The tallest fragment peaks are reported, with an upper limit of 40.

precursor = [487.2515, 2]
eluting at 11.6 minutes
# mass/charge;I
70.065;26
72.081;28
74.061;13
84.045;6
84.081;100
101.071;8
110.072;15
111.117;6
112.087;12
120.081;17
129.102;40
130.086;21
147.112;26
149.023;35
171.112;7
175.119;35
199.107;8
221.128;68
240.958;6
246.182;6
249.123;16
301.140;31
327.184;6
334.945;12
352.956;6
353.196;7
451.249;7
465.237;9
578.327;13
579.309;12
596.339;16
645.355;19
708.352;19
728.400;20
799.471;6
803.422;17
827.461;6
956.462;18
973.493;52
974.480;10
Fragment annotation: y1 at 175.12 | y4 at 596.34 | b2 at 249.12 | y3-NH3 at 451.25 | y4-H2O at 578.33 | y4-NH3 at 579.31 | y5-NH3 at 708.35 | a1 at 74.06 | a2 at 221.13 | prec at 973.49 | E-H2O immonium at 84.05 | Q immonium at 101.07 | H immonium at 110.07 | R-NH3 immonium at 112.09 | F immonium at 120.08
Best match: TFEQHRR 90%
Modifications: none | Mass error: -0.5 ppm | Explained intensity: 39% | Bonds covered: 3 of 6 | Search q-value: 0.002 | Species: Schistosoma mansoni | Stretches of unproven order: T1-F2, Q4-R6

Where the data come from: Source organism: Schistosoma mansoni. The sample: material: male posterior third (back end); time: adult, 45 days after mouse infection; sex: male. The protease used was trypsin.